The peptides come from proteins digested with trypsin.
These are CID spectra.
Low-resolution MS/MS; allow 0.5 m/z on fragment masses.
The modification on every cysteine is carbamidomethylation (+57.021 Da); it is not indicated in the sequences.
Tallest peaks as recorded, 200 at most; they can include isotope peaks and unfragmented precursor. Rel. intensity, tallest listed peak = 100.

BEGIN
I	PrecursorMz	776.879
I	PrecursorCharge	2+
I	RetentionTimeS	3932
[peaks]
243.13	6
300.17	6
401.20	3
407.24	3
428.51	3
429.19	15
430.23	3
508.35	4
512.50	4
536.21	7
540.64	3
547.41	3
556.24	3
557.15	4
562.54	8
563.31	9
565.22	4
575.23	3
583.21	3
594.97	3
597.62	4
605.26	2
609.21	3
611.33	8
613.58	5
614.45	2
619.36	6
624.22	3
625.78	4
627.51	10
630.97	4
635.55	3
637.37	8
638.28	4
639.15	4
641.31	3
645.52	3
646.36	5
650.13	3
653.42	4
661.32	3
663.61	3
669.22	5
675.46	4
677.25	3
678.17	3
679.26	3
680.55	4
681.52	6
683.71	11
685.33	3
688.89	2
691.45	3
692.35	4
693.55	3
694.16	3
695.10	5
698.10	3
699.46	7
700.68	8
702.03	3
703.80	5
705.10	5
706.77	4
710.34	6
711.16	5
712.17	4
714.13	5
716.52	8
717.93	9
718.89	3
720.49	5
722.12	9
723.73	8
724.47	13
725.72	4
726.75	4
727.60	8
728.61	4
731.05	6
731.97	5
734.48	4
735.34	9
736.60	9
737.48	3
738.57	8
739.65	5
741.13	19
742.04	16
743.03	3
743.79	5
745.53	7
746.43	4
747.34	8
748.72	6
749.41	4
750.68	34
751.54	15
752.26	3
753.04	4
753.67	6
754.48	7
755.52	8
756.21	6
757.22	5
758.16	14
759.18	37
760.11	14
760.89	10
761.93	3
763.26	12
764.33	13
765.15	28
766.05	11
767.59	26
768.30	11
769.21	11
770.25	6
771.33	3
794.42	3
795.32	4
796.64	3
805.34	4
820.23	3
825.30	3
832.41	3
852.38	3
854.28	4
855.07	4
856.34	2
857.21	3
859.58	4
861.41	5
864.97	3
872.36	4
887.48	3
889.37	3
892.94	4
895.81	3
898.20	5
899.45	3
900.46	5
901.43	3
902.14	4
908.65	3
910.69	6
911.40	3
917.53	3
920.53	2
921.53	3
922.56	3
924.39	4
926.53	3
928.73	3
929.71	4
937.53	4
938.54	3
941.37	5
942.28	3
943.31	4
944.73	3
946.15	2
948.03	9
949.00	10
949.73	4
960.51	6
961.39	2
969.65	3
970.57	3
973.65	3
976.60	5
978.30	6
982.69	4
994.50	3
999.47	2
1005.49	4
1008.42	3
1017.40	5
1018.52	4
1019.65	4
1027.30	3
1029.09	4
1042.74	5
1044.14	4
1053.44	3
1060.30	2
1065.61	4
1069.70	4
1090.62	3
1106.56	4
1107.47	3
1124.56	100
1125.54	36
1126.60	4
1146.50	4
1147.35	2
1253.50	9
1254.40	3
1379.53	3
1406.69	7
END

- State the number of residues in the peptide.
  Residue count: 13.

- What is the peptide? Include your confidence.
  GELEPEQAYELFK (very high, 99%)

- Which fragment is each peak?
  y3 407.24, y4 536.21, y5 699.46, y9 1124.56, y10 1253.50, y10^2 627.51, y11^2 683.71, b3 300.17, b4 429.19, b9 1017.40, b10 1146.50, b12 1406.69, b6-18 637.37, b9-18 999.47, b4 isotope 430.23, b6-18 isotope 638.28, b9 isotope 1018.52, y9 isotope 1125.54, b10 isotope 1147.35, y10 isotope 1254.40

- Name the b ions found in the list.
  b3, b4, b9, b10 and b12.

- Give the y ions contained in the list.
  y3, y4, y5, y9, y10 and y11.

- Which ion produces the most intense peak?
  The peak at m/z 1124.56 comes from y9, that is, the last 9 residues (PEQAYELFK), charge 1+.